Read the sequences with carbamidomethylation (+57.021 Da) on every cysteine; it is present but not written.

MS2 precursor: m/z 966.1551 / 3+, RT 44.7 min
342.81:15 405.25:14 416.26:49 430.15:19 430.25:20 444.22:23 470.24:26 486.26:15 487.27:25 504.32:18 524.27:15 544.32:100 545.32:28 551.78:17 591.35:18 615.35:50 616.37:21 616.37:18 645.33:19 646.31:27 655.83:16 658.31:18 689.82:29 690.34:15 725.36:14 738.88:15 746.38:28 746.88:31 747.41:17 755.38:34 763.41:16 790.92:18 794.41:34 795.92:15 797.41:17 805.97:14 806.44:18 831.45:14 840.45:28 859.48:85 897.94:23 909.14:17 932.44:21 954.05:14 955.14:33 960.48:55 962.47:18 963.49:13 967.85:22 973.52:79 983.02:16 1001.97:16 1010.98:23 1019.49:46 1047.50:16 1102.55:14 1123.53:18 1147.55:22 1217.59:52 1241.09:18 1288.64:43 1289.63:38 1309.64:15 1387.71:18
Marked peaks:
mz,ion
405.25,b3
416.26,y4
444.22,internal-PFAQ
487.27,y9^2+
504.32,b4
544.32,y5
551.78,y10^2+
591.35,b5
615.35,y6
646.31,b13-H2O^2+
690.34,b14-NH3^2+
746.38,b7-NH3
746.88,b15-NH3^2+
755.38,b15^2+
763.41,b7
794.41,y15^2+
795.92,b16-H2O^2+
840.45,b17^2+
859.48,y8
897.94,b18^2+
960.48,parent-NH3^3+
962.47,b19^2+
973.52,y9
1010.98,b20-NH3^2+
1019.49,b20^2+
1102.55,y10
1123.53,b11
1217.59,y11
1241.09,b24^2+
1288.64,y12
1309.64,b13
1387.71,y13
Peptide call: LYKVSN(+0.98)GAGTMSVSLVADENPFAQGALR (highly likely)
Modified residues: deamidation on N6; Monoisotopic mass: 2895.4437 Da; Intensity explained: 63%; Backbone bonds with an ion: 15 of 27; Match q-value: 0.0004

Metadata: The sample originates from Ovis aries. Cleavage enzyme: trypsin. The spectra were recorded on timsTOF Pro.